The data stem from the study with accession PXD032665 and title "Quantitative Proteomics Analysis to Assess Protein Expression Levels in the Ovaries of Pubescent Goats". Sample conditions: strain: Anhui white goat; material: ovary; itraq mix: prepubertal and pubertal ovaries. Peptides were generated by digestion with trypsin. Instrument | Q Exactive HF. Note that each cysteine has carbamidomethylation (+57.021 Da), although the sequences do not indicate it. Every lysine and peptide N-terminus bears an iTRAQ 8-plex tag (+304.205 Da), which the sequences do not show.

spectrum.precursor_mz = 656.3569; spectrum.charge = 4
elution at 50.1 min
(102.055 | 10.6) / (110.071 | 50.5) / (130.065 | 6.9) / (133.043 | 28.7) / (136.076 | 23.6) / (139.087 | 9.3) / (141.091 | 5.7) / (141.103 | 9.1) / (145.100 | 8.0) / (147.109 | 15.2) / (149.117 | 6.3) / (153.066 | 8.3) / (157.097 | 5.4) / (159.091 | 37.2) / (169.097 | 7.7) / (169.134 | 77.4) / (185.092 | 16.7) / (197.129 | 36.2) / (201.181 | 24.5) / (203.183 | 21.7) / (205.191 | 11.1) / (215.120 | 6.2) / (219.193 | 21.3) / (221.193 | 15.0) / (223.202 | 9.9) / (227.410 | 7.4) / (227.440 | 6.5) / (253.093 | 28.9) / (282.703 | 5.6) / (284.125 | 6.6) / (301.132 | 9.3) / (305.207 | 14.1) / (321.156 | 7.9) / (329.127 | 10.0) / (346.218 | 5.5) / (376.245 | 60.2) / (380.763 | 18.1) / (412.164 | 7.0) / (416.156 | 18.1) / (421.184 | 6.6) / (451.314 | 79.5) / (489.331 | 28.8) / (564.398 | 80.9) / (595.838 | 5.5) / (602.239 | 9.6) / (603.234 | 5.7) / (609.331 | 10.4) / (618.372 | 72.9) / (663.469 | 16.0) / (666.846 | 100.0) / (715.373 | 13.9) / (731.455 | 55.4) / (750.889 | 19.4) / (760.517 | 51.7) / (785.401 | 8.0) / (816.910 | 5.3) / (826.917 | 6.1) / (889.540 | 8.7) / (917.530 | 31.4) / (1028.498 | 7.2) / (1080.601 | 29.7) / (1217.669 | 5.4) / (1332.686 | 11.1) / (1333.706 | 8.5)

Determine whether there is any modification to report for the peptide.
No modification to report.

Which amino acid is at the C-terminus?
Lysine, K.

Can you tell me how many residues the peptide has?
Its length is 17 residues.

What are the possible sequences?
AIELWYHDPACTTPVLK
How sure: almost certain, 99%

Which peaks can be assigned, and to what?
102.06 (Imm-E), 110.07 (Imm-H), 133.04 (Imm-C(cam)), 136.08 (Imm-Y), 141.10 (int PA-CO), 159.09 (Imm-W), 169.10 (int PA), 169.13 (int PV-CO), 197.13 (int PV), 253.09 (int HD), 282.70 (y2++), 329.13 (int PAC), 376.25 (b1), 380.76 (y4++), 416.16 (int YHD), 451.31 (y1), 489.33 (b2), 564.40 (y2), 609.33 (b7++), 618.37 (b3), 663.47 (y3), 666.85 (b8++), 715.37 (b9++), 731.46 (b4), 750.89 (b10++), 760.52 (y4), 889.54 (a5), 917.53 (b5), 1080.60 (b6), 1217.67 (b7), 1332.69 (b8)

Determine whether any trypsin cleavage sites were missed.
No site was missed.

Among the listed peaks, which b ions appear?
b1, b2, b3, b4, b5, b6, b7, b8, b9 and b10.